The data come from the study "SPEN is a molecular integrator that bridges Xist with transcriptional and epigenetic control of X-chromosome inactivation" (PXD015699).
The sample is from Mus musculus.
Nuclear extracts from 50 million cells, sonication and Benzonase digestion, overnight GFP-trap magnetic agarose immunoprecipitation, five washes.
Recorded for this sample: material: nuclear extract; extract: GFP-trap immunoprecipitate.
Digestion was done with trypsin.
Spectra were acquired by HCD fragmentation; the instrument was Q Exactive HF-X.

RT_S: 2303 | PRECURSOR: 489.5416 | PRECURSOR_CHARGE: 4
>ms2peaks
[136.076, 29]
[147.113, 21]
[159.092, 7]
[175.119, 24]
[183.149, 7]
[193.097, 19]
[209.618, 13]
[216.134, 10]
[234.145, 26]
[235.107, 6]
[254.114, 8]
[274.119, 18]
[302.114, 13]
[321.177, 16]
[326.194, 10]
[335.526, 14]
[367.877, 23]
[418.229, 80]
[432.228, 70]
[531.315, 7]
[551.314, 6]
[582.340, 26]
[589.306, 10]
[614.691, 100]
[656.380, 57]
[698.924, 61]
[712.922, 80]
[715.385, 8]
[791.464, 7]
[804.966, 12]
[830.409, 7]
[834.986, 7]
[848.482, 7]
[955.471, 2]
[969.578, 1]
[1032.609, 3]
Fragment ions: {"147.113": "y1", "234.145": "y2", "321.177": "y3", "418.229": "y4", "209.618": "y4++", "531.315": "y5", "1032.609": "y10", "582.340": "y16+++", "614.691": "y17+++", "656.380": "b12++", "712.922": "b13++", "216.134": "y2-H2O", "183.149": "a2"}
Possible peptides:
#1 LPTTRPTRPPPPLIPSSK - 99%
Molecular formula: C89H151N25O24 | Precursor mass error: +0.5 ppm | Intensity explained: 55% | Order not fixed by the main ion series: T3-R8